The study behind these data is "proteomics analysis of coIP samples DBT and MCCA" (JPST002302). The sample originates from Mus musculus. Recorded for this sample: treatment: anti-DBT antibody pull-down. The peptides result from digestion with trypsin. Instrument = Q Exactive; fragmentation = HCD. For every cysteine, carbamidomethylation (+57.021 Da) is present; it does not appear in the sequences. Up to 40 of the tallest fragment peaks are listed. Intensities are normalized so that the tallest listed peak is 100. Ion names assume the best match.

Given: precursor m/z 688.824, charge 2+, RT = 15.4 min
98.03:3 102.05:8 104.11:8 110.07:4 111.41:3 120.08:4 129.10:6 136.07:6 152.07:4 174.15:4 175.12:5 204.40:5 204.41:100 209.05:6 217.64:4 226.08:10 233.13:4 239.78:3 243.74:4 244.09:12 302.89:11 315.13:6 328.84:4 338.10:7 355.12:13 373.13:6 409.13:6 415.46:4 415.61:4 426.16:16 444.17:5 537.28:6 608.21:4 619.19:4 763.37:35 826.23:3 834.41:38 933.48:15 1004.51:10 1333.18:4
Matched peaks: 102.05 = a1, 120.08 = Imm-F, 175.12 = y1, 226.08 = b2-H2O, 244.09 = b2, 315.13 = internal NEA, 355.12 = b3-H2O, 373.13 = b3, 426.16 = b4-H2O, 444.17 = b4, 537.28 = y4, 763.37 = y6, 834.41 = y7, 933.48 = y8, 1004.51 = y9
Sequences that fit:
1. ENEAVAPEFTNR [very strong]
Backbone bonds with an ion: 7 of 11
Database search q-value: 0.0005
Source protein: Large ribosomal subunit protein uL18m (Mrpl18, Q9CQL5)
Position in protein: 40-51
Taxon: Mus musculus
Precursor neutral mass: 1375.633 Da
Residues the ladder does not order: E1-N2, P7-E8, F9-N11